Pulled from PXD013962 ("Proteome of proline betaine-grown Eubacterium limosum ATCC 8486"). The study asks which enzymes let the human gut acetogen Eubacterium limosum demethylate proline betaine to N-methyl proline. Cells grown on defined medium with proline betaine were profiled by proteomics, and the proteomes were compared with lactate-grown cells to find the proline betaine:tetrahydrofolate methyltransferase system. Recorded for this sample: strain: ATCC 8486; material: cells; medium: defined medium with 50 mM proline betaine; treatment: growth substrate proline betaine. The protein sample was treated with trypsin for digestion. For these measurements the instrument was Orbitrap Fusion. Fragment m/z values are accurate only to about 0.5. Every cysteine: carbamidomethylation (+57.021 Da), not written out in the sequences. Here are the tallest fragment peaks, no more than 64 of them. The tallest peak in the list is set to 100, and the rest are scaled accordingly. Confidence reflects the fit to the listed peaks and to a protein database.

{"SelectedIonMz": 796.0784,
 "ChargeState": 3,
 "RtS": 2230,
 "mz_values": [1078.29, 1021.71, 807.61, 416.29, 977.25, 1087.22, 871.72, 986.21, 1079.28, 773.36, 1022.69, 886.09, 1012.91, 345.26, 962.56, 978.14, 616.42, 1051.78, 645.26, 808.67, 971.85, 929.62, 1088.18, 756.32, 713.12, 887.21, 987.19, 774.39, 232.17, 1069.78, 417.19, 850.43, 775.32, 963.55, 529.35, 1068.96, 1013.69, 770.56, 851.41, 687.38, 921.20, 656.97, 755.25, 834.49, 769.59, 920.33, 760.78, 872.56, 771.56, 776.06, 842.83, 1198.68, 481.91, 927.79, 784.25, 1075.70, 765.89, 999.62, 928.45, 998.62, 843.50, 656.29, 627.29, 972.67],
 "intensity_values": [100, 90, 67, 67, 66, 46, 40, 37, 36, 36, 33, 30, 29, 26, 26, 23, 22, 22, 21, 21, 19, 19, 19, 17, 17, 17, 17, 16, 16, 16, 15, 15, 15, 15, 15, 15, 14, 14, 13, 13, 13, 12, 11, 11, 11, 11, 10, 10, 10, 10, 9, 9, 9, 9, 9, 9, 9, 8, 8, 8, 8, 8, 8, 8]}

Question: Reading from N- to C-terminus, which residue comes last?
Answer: The residue is arginine (R).

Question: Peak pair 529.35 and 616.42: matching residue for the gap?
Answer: The gap comes to 87.07. The residue that fits is serine (S), residue mass 87.03.

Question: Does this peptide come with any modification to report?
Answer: Yes, the peptide bears oxidation on M16.

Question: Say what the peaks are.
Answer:
| m/z | ion |
|---|---|
| 232.17 | y2 |
| 345.26 | y3 |
| 416.29 | y4 |
| 417.19 | y4 13C |
| 481.91 | y9²⁺ |
| 529.35 | y5 |
| 616.42 | y6 |
| 627.29 | b6-H2O |
| 645.26 | b6 |
| 656.29 | b13²⁺ |
| 687.38 | y7 |
| 713.12 | b14²⁺ |
| 756.32 | b8-NH3 |
| 773.36 | b8 |
| 774.39 | b8 13C |
| 807.61 | y15²⁺ |
| 834.49 | y8 |
| 850.43 | b16²⁺ |
| 871.72 | y17²⁺ |
| 886.09 | b17²⁺ |
| 929.62 | b18²⁺ |
| 962.56 | y9 |
| 963.55 | y9 13C |
| 971.85 | y19²⁺ |
| 977.25 | b19-H2O²⁺ |
| 986.21 | b19²⁺ |
| 999.62 | b10 |
| 1021.71 | b20²⁺ |
| 1051.78 | y20²⁺ |
| 1075.70 | y10 |
| 1078.29 | b21²⁺ |
| 1087.22 | y21²⁺ |
| 1198.68 | b12 |

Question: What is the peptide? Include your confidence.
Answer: NVACSIGAPEAQLIQM[Oxidation]ASLALGR [very strong]

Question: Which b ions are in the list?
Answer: b6, b8, b10, b12, b13, b14, b16, b17, b18, b19, b20 and b21.

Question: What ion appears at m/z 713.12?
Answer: The peak at m/z 713.12 is assigned to b14²⁺, which represents the first 14 residues (NVACSIGAPEAQLI), charge 2+.

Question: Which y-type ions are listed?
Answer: y2, y3, y4, y5, y6, y7, y8, y9, y10, y15, y17, y19, y20 and y21.

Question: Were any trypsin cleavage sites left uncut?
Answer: No missed sites.